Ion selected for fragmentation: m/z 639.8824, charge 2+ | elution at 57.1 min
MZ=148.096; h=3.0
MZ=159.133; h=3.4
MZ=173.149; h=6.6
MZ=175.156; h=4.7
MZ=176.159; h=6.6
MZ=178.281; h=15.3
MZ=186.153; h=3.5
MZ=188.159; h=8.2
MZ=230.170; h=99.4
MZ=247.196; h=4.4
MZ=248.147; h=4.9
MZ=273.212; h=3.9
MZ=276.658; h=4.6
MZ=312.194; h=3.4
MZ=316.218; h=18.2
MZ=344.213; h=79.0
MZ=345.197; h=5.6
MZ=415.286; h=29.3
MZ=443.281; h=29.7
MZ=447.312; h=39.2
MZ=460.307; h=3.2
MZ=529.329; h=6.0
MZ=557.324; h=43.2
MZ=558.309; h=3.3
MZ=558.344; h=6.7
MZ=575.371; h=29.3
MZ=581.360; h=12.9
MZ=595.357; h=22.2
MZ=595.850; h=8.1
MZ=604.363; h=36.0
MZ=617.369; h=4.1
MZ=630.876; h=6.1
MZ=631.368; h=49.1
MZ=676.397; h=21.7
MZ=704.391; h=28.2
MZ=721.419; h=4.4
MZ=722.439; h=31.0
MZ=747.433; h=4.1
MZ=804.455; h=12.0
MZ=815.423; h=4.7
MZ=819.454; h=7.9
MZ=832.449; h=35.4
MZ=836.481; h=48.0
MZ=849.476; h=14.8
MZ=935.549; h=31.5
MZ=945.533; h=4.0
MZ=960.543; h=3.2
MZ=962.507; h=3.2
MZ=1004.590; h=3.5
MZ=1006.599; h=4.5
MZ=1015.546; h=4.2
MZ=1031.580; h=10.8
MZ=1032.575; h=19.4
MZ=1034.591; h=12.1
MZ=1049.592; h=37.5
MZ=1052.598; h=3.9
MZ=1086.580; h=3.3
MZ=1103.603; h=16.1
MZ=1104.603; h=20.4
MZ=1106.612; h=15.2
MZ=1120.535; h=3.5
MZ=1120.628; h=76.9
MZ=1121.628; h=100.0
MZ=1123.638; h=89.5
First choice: (tmt)-NVNFQAK(tmt), 0.65
Fragment assignments: 230.170 [whole tag], 316.218 [a1], 344.213 [b1], 415.286 [a2], 443.281 [b2], 447.312 [y2], 529.329 [a3], 557.324 [b3], 558.344 [y3-17], 575.371 [y3], 630.876 [prec-18^2], 631.368 [prec-17^2], 676.397 [a4], 704.391 [b4], 722.439 [y4], 804.455 [a5], 815.423 [b5-17], 819.454 [y5-17], 832.449 [b5], 836.481 [y5], 935.549 [y6]

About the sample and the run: The study covers Canis lupus familiaris and Angiostrongylus vasorum. The sample: material: plasma (citrate); health: healthy; tmt channels: Angiostrongylus vasorum ESP-treated and PBS control, 5 dogs each; extract: post-polymer N-terminal peptides (TAILS). The digestion used trypsin. Mass spectrometer Orbitrap Fusion Lumos, fragmentation HCD.